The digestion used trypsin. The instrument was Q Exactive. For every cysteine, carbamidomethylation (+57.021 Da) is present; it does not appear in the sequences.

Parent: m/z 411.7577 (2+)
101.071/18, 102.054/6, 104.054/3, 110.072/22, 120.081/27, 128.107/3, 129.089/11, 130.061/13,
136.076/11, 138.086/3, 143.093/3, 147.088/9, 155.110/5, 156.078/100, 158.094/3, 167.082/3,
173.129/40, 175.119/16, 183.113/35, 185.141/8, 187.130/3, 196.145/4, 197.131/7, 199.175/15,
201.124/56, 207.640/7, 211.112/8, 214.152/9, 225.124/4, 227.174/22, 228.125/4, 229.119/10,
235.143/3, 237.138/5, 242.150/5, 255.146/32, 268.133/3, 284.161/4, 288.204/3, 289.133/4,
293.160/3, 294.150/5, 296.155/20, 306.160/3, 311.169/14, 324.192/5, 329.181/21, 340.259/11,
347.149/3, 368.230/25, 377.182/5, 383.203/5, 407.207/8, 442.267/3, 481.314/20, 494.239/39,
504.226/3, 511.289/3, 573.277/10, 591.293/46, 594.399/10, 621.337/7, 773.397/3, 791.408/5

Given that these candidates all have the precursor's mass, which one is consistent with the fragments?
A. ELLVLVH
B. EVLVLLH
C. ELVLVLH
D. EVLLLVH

Candidate D.

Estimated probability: 98%
Peak identities:
156.078 → y1
255.146 → y2
368.230 → y3
481.314 → y4
594.399 → y5
229.119 → b2
324.192 → b3-H2O
102.054 → a1
201.124 → a2
340.259 → internal LLL
110.072 → imm. H